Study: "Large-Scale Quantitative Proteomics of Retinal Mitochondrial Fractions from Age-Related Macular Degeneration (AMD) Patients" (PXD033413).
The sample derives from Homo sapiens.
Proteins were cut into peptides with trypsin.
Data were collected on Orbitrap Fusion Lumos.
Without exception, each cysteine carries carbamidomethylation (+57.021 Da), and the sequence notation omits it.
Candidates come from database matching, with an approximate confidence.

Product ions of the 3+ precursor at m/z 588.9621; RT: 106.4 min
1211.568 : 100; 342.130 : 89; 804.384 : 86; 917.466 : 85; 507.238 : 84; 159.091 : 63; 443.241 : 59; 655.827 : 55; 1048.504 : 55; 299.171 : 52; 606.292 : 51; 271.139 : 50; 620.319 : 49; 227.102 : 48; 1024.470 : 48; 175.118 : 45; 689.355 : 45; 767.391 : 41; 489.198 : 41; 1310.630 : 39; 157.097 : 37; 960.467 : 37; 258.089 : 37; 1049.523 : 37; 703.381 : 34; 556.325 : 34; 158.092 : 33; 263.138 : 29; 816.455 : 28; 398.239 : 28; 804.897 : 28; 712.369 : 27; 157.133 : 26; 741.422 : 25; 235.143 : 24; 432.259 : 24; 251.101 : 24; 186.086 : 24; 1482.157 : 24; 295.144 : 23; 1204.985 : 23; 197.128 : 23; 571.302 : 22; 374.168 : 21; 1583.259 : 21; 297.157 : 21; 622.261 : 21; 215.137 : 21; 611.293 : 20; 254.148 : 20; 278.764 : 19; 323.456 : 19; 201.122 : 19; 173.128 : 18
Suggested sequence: AAVETLGVPCFLGGM(ox)AR
Confidence: 90%
Not ruled out: none
Mass error: -3.1 ppm
Matched intensity: 20%
Bonds covered: 5 of 16
Protein's organism: Homo sapiens
Measured neutral mass: 1763.864 Da
Order taken from the database: A1-V8, P9-C10, G13-A16
Fragment assignments: 175.12 y1+; 507.24 y5+; 620.32 y6+; 767.39 y7+; 1024.47 y9+; 741.42 b8+; 158.09 y1-NH3+; 443.24 y5-CH4SO+; 556.33 y6-CH4SO+
Another precursor seems to contribute: GVNAIVYMIDAADREK/3 at m/z 588.97, with 157.10 b2+; 271.14 b3+; 432.26 y3+; 689.36 y6+; 804.38 y7+; 917.47 y8+